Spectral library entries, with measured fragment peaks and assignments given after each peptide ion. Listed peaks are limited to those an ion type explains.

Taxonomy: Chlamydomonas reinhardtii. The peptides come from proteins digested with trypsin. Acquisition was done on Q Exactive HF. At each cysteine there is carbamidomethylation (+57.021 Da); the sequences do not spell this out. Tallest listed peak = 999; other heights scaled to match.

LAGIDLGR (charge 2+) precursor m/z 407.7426
157.134 81 a2
158.093 34 y1-NH3
175.119 151 y1
232.138 42 y2
286.139 55 internal GID
345.224 307 y3
355.238 30 b4
460.253 245 y4
573.334 65 y5
630.357 999 y6
701.394 736 y7
Confidence: 99%